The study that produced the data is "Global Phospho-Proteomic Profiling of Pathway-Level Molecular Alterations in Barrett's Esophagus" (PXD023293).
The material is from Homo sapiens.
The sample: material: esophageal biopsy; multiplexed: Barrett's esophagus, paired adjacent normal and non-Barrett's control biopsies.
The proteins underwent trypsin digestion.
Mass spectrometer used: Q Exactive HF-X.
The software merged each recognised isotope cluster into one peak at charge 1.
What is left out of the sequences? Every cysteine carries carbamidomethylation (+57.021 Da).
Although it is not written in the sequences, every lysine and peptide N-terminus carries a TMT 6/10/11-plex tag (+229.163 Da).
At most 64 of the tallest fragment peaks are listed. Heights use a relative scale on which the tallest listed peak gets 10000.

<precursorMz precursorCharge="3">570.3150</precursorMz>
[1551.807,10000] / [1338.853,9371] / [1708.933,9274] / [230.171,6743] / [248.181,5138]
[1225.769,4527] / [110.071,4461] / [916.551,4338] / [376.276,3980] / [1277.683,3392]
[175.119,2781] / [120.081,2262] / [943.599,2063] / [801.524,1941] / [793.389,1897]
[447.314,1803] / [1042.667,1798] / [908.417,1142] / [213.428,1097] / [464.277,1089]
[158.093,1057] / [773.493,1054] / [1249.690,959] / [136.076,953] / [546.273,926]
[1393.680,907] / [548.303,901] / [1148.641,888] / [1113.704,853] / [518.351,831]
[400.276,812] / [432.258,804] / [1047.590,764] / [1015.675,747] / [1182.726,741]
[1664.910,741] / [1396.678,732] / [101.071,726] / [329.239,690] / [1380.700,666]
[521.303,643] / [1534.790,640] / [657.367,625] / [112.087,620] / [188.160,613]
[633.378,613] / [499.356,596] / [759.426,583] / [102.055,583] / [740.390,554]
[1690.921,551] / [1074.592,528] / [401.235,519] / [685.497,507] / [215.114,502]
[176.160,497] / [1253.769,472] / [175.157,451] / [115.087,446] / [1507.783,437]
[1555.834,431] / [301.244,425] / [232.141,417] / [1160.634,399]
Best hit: VKDDMTEVTGR (very strong)
Molecular formula: C66[13C]8H127N17[15N]2O24S | Precursor error: +0.0 ppm | Intensity explained: 37% | Organism: Homo sapiens | Observed mass: 1707.923 Da
Annotated peaks:
y1 +R 175.12
y2 +G 232.14
y4 +VT 432.26
y7 +MTE 793.39
y8 +D 908.42
y10 +KD 1380.70
b1 +V 329.24
b3 +KD 801.52
b4 +D 916.55
b5 +M 1047.59
b6 +T 1148.64
b7 +E 1277.68
y1-NH3 158.09
y2-NH3 215.11
a1 301.24
a7 1249.69
p 1708.93
imm(E) 102.06
imm(R-NH3) 112.09
cleaved tag 230.17